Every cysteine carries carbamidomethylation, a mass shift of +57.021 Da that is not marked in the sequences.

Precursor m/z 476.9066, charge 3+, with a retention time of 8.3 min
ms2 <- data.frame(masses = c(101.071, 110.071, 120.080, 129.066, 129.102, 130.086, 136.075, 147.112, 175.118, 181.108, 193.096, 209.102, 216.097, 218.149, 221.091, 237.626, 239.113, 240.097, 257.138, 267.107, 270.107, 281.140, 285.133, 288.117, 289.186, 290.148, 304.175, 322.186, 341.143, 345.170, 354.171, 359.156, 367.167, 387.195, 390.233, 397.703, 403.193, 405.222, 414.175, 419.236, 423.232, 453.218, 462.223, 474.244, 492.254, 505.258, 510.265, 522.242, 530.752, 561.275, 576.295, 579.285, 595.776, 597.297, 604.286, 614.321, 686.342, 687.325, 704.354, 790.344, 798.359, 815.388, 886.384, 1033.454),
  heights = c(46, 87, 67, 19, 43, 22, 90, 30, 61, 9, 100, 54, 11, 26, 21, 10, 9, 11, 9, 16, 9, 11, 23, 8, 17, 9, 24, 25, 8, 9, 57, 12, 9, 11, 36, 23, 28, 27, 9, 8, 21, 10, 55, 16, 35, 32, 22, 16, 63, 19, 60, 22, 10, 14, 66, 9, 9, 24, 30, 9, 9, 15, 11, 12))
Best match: HALTSSQQADTAAK (secure)
Chemical formula: C58H97N19O23
Mass error: -1.7 ppm
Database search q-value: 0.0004
Source protein: Alpha-actinin-1-like (LOC116297027, A0A6P8HXB0)
Precursor neutral mass: 1427.698 Da
Specificity: one end was not made by the enzyme
Order not shown by the fragments: H1-A2
Annotation:
- 110.071: Imm-H
- 576.295: y6
- 209.102: b2
- 101.071: Imm-Q
- 129.102: y1-H2O
- 390.233: y4
- 492.254: b5-H2O
- 505.258: y5
- 704.354: y7
- 147.112: y1
- 405.222: b4-H2O
- 218.149: y2
- 322.186: b3
- 304.175: b3-H2O
- 687.325: y7-NH3
- 510.265: b5
- 579.285: b6-H2O
- 130.086: y1-NH3
- 423.232: b4
- 289.186: y3
- 815.388: y8-NH3
- 597.297: b6
- 359.156: ADTA internal
- 216.097: SQ internal
- 181.108: a2
- 290.148: b6-H2O^2
- 686.342: y7-H2O
- 270.107: ADT-H2O internal
- 288.117: ADT internal

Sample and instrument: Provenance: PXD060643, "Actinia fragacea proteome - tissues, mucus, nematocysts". The specimen is from Actinia fragacea. Experimental condition: extract: SDT buffer protein extract, trypsin digest. Digestion of the proteins employed trypsin. Fragmentation by HCD; spectra measured on Q Exactive HF.